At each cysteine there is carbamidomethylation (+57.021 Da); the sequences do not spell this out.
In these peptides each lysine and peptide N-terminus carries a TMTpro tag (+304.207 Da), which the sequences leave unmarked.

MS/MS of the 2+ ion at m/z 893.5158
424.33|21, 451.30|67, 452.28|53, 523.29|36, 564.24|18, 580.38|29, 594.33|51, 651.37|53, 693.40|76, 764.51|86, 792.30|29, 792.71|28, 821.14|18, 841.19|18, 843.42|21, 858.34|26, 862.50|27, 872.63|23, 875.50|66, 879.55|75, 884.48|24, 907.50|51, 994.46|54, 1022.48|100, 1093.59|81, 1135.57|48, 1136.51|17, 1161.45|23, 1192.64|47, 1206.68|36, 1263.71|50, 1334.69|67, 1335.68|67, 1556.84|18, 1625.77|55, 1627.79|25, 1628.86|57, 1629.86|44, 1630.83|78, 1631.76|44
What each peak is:
y1 451.30
y2 580.38
y3 651.37
y4 764.51
y5 879.55
y6 994.46
y7 1093.59
y8 1192.64
y9 1263.71
y10 1334.69
b2 523.29
b3 594.33
b4 693.40
b6 907.50
b7 1022.48
b8 1135.57
b9 1206.68
b10 1335.68
y5-NH3 862.50
a1 424.33
precursor-H2O++ 884.48
b8 13C 1136.51
Sequence: FAAVVDDIAEK (near certain)
Chemical formula: C69[13C]14H134N14[15N]4O24; Cleavages seen: 10 of 10; Organism: Streptomyces formicae

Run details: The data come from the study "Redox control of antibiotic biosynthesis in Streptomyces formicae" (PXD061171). The sample was taken from Streptomyces formicae. Sample conditions: material: whole-cell biomass; medium: SFM agar; time: 5 days growth. Digestion protease: trypsin. The instrument in this experiment was Orbitrap Eclipse; ions were fragmented by CID. The fragment scans are low resolution (about ±0.5 m/z).